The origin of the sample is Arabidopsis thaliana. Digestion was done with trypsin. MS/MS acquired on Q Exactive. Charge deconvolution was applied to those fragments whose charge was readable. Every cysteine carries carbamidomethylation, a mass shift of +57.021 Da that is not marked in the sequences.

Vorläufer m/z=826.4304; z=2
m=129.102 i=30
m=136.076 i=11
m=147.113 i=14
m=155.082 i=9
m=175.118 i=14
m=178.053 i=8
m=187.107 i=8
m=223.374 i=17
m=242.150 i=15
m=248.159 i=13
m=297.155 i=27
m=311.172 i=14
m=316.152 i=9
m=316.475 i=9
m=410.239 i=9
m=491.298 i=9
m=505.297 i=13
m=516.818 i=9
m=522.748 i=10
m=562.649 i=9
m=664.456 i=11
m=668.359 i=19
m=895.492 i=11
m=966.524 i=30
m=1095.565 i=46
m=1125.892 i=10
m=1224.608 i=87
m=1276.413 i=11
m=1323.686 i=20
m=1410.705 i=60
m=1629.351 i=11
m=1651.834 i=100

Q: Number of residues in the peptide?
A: 15 residues long.

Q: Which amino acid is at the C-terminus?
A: Residue: lysine (K).

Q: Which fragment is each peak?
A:
147.113 → y1 +K
248.159 → y2 +T
505.297 → y4 +KE
668.359 → y5 +Y
895.492 → y7 +NI
966.524 → y8 +A
1095.565 → y9 +E
1224.608 → y10 +E
1323.686 → y11 +V
1410.705 → y12 +S
242.150 → b3 +AGI
129.102 → y1-H2O
311.172 → b4-H2O
410.239 → b5-H2O
187.107 → SV internal
316.152 → SVE internal
136.076 → immonium Y

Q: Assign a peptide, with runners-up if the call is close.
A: AGISVEEANIYKETK [99%]

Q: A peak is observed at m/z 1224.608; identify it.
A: It is y10 at m/z 1224.608: the last 10 residues (EEANIYKETK), charge 1+.

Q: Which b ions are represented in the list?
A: b3.

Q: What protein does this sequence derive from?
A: Elongation factor P (EF-P) family protein (At3g08740, A0A654F590), residues 107 to 121 (not unique: other genes encoding it, 3).